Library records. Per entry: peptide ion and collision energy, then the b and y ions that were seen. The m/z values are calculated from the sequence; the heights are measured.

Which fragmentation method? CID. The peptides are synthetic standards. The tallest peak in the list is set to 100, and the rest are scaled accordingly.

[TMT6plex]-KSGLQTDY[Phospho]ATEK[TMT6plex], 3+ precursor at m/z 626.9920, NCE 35
303.687 1 y(3)++
358.265 1 b(1)
372.234 3 b(5)++
376.276 31 y(1)
422.758 3 b(6)++
445.297 4 b(2)
460.720 1 y(5)++
480.272 10 b(7)++
502.319 3 b(3)
505.318 22 y(2)
518.234 9 y(6)++
568.757 26 y(7)++
601.786 17 b(8)++
606.366 55 y(3)
615.403 100 b(4)
637.305 18 b(9)++
677.403 15 y(4)
687.829 20 b(10)++
689.329 4 y(9)++
717.839 2 y(10)++
743.461 35 b(5)
752.350 24 b(11)++
761.355 2 y(11)++
844.509 4 b(6)
920.433 6 y(5)
959.536 2 b(7)
1035.460 3 y(6)
1136.507 2 y(7)

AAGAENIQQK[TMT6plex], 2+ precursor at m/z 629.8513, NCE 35
200.103 3 b(3)
271.140 3 b(4)
376.276 100 y(1)
400.183 10 b(5)
430.264 3 y(5)++
494.785 12 y(6)++
504.334 80 y(2)
514.226 17 b(6)
530.303 17 y(7)++
558.814 21 y(8)++
594.333 20 y(9)++
745.477 15 y(4)
755.368 16 b(8)
859.520 32 y(5)
883.427 33 b(9)
988.562 10 y(6)
1116.621 1 y(8)

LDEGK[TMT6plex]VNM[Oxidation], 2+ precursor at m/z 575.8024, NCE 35
166.053 8 y(1)
229.118 8 b(2)
280.096 44 y(2)
358.161 9 b(3)
368.715 2 y(4)++
379.165 21 y(3)
386.724 3 b(5)++
397.226 8 y(5)++
415.182 9 b(4)
436.258 8 b(6)++
461.747 59 y(6)++
493.279 72 b(7)++
519.260 16 y(7)++
736.422 8 y(4)
772.440 47 b(5)
793.444 23 y(5)
871.509 100 b(6)
922.487 5 y(6)
985.552 43 b(7)
1037.513 1 y(7)